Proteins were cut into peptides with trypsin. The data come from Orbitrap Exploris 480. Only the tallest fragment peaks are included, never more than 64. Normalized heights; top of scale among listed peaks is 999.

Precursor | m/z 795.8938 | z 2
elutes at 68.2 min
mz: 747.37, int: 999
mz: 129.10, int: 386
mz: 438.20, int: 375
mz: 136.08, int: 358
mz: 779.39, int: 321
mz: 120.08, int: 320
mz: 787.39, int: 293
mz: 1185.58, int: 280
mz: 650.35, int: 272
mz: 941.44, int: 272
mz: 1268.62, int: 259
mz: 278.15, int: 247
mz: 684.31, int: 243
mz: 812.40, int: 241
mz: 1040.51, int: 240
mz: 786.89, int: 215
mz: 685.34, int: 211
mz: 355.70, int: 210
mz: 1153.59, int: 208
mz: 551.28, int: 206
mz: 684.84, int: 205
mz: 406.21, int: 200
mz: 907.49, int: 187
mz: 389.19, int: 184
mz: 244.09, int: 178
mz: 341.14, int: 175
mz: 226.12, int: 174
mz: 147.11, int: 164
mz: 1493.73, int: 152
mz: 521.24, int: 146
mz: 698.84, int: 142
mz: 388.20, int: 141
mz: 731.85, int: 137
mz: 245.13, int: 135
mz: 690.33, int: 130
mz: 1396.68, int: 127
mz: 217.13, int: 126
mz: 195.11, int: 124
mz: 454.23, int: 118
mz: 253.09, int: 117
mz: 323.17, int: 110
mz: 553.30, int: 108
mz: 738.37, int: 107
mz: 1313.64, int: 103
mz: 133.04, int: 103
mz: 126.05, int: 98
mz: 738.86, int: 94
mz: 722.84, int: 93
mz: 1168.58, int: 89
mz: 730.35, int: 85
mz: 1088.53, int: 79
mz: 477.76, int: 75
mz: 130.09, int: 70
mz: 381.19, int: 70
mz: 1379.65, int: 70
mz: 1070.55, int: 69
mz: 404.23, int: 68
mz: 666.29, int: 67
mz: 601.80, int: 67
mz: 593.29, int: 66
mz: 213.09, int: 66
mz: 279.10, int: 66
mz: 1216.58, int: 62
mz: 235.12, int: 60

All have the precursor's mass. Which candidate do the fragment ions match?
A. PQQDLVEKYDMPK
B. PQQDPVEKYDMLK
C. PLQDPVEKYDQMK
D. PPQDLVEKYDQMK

The answer is D, PPQDLVEKYDQMK.

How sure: very strong
Identified fragments:
129.10 y1-H2O
130.09 y1-NH3
136.08 Y immonium
147.11 y1
195.11 b2
226.12 int(PQ)
244.09 int(QD)
278.15 y2
279.10 int(YD)
323.17 b3
341.14 int(PQD)
388.20 y3-H2O
389.19 y3-NH3
406.21 y3
438.20 b4
454.23 int(PQDL)
521.24 y4
551.28 b5
553.30 int(PQDLV)
593.29 b10^2
650.35 b6
666.29 y5-H2O
684.31 y5
690.33 y11-NH3^2
698.84 y11^2
722.84 b12^2
738.86 y12-NH3^2
747.37 y12^2
779.39 b7
786.89 p-H2O^2
787.39 p-NH3^2
812.40 y6
907.49 b8
941.44 y7
1040.51 y8
1070.55 b9
1153.59 y9
1185.58 b10
1268.62 y10
1313.64 b11
1379.65 y11-NH3
1396.68 y11
1493.73 y12